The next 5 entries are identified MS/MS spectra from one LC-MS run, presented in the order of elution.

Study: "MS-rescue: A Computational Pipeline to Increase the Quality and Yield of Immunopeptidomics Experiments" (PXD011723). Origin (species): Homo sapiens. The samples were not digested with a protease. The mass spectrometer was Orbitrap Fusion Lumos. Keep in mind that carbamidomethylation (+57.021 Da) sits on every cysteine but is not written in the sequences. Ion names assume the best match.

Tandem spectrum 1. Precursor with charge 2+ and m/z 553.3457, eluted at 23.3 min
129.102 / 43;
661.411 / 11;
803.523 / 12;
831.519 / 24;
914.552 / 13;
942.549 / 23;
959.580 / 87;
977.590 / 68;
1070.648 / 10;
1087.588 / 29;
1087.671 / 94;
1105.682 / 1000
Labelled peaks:
mz,ion
129.10,y1-H2O
661.41,b5
803.52,a7
831.52,b7
942.55,b8-NH3
959.58,b8
1105.68,p
First choice: RTKFKGLQK
Match confidence: 90%
Competing matches: KTFRKAINK (5%)
The fragments do not clearly separate these candidates.
Chemical formula: C50H88N16O12; Organism: Homo sapiens; Measured neutral mass: 1104.677 Da; Residues the ladder does not order: R1-K5, G6-L7

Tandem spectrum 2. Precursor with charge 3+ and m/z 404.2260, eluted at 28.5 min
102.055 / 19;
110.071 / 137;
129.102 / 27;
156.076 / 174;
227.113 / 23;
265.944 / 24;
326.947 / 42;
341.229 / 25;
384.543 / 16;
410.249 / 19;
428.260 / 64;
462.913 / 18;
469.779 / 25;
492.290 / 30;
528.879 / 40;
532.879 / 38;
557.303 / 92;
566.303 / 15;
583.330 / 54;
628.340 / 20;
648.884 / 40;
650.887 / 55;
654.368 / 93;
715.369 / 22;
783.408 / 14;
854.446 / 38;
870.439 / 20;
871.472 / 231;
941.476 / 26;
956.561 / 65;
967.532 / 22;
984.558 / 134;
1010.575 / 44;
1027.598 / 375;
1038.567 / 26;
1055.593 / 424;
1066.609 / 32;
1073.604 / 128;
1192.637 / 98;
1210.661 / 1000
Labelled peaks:
mz,ion
102.06,immonium E
110.07,immonium H
156.08,y1
227.11,y2
341.23,b3
410.25,b4-H2O
428.26,b4
557.30,b5
566.30,y5-NH3
583.33,y5
628.34,b6
654.37,y6
715.37,b7
783.41,y7
854.45,b8-NH3
870.44,y8
871.47,b8
941.48,y9
956.56,a9
967.53,b9-NH3
984.56,b9
1027.60,a10
1038.57,b10-NH3
1055.59,b10
1210.66,p
First choice: RIASEASRLAH
Match confidence: 99%
Competing matches: none
Chemical formula: C50H87N19O16; Measured neutral mass: 1209.656 Da; Residues the ladder does not order: R1-I2

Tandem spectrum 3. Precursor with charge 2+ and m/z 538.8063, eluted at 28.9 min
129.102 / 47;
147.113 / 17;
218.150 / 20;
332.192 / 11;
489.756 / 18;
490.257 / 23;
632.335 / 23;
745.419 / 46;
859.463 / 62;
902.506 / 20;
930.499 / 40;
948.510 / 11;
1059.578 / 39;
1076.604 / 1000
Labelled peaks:
mz,ion
129.10,y1-H2O
147.11,y1
218.15,y2
332.19,y3
632.34,b6
745.42,b7
859.46,b8
902.51,a9
930.50,b9
1076.60,p
First choice: STRSSILNAK
Match confidence: 90%
Competing matches: none
Chemical formula: C44H81N15O16; Organism: Homo sapiens; Measured neutral mass: 1075.598 Da; Residues the ladder does not order: S1-I6

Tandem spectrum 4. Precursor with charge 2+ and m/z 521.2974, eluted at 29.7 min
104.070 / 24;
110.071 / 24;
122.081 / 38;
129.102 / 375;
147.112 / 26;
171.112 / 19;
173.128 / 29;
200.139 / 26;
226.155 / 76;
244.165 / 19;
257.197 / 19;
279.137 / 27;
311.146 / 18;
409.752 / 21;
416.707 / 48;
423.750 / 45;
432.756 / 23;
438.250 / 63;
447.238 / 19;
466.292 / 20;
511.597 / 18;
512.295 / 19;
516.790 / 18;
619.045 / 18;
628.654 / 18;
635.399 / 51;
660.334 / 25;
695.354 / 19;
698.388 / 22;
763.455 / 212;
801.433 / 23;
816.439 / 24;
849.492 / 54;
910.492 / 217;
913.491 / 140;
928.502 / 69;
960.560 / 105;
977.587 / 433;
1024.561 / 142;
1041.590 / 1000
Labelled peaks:
mz,ion
226.16,b2
279.14,y2
447.24,b8-NH3(2+)
512.30,p-H2O(2+)
635.40,b6
660.33,y6
763.46,b7
816.44,y7
849.49,y8-CH4SO
910.49,b8
913.49,y8
1041.59,p
First choice: KPRPGVQM(+15.99)L
Match confidence: 99%
Competing matches: none
Chemical formula: C45H80N14O12S; Organism: Homo sapiens; Measured neutral mass: 1040.580 Da; Residues the ladder does not order: P4-V6

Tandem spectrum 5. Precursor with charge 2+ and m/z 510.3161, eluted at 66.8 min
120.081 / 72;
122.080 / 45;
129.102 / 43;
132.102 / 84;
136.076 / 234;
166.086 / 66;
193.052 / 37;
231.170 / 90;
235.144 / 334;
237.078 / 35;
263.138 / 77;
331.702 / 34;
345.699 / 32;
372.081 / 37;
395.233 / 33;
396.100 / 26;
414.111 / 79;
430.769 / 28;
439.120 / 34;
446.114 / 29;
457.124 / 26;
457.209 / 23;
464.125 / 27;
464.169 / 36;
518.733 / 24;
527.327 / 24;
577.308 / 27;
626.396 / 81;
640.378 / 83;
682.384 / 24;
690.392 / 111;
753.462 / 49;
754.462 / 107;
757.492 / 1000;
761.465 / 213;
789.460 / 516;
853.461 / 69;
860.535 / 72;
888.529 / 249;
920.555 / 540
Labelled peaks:
mz,ion
132.10,y1
136.08,immonium Y
231.17,y2
235.14,a2
263.14,b2
345.70,b6(2+)
395.23,b7(2+)
577.31,b5
690.39,b6
757.49,y7
761.47,a7
789.46,b7
860.54,a8
888.53,b8
920.56,y8
First choice: VYGTRLVVL
Match confidence: 99%
Competing matches: none
Chemical formula: C48H82N12O12; Organism: Homo sapiens; Measured neutral mass: 1018.618 Da; Residues the ladder does not order: G3-R5